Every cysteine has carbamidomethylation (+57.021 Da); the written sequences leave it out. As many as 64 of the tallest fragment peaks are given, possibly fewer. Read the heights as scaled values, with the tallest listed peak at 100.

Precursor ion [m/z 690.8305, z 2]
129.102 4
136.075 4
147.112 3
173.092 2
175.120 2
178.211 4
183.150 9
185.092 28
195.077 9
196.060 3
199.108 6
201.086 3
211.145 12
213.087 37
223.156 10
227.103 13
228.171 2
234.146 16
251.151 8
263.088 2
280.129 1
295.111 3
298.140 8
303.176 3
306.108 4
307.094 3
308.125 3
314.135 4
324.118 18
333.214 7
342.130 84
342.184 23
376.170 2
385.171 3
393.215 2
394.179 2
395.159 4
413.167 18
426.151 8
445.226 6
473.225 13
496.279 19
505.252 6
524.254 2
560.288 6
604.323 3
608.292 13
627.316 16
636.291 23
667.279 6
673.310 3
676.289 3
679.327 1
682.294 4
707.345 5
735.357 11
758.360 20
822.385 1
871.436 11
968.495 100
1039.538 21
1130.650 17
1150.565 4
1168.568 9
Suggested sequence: DPEAPLMMYVSK
How sure: 99%
Theoretical neutral mass: 1379.6465 Da; Mass error: -0.0 ppm; Intensity explained: 83%; Backbone bonds with an ion: 10 of 11; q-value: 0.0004; Observed mass: 1379.646 Da; Specificity: one end was not made by the enzyme; Order taken from the database: D1-P2
Fragment assignments: 129.102 [y1-H2O] | 136.075 [imm Y] | 147.112 [y1] | 173.092 [internal-EA-CO] | 183.150 [internal-PL-CO] | 185.092 [a2] | 195.077 [b2-H2O] | 199.108 [internal-PE-CO] | 201.086 [internal-EA] | 211.145 [internal-PL] | 213.087 [b2] | 227.103 [internal-PE] | 234.146 [y2] | 263.088 [internal-MM] | 280.129 [internal-PEA-H2O] | 295.111 [internal-MY] | 298.140 [internal-PEA] | 314.135 [a3] | 324.118 [b3-H2O] | 333.214 [y3] | 342.130 [b3] | 342.184 [internal-PLM] | 376.170 [internal-LMM] | 385.171 [a4] | 394.179 [internal-MYV] | 395.159 [b4-H2O] | 413.167 [b4] | 426.151 [internal-MMY] | 473.225 [internal-PLMM] | 496.279 [y4] | 627.316 [y5] | 636.291 [internal-PLMMY] | 735.357 [internal-PLMMYV] | 758.360 [y6] | 871.436 [y7] | 968.495 [y8] | 1039.538 [y9] | 1150.565 [y10-H2O] | 1168.568 [y10]

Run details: The study covers Spodoptera frugiperda and Trichoplusia ni. Experimental condition: strain: High Five; material: cells; extract: tryptic peptides, high pH reversed-phase prefractionated; method: MaxQuant Andromeda peak list, HCD FTMS. Digestion of the proteins employed trypsin. The peak lists were processed by MaxQuant, which moves fragments of known charge to their 1+ m/z.